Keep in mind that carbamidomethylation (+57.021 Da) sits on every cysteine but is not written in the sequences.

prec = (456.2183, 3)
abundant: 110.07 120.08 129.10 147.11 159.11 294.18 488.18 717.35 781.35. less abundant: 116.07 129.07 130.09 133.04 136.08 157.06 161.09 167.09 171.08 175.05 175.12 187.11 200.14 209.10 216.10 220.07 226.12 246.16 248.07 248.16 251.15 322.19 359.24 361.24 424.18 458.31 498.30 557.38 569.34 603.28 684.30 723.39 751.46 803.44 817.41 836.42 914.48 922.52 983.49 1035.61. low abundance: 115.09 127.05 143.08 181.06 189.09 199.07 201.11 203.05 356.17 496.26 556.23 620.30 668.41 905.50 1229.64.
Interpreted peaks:
* 147.11 = y(1)+
* 248.16 = y(2)+
* 361.24 = y(3)+
* 498.30 = y(4)+
* 569.34 = y(5)+
* 803.44 = y(7)+
* 248.07 = b(2)+
* 129.10 = y(1)-H2O+
* 130.09 = y(1)-NH3+
* 116.07 = y(2)-NH3++
* 914.48 = y(8)-NH3+
* 133.04 = a(1)+
* 220.07 = a(2)+
* 322.19 = internal AHL
* 356.17 = internal FAH
* 110.07 = H immonium
* 120.08 = F immonium
Candidates: {"CSTSQSFAHLTK": 0.99}
Modified residues: only the fixed ones | Chemical formula: C57H91N17O20S | Monoisotopic mass: 1365.6347 Da | Error: -1.2 ppm | Matched intensity: 34% | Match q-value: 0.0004 | Precursor neutral mass: 1365.633 Da | Stretches of unproven order: C1-S2, T3-Q5, S6-F7

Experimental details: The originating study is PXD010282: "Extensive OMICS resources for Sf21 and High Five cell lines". Species listed for the study: Spodoptera frugiperda and Trichoplusia ni. Sample conditions: strain: Sf21; material: cells; extract: tryptic peptides, high pH reversed-phase prefractionated; method: MaxQuant Andromeda peak list, HCD FTMS. enzyme=trypsin. Multiply charged fragments may be listed at their singly charged m/z, since the data were charge-deconvoluted.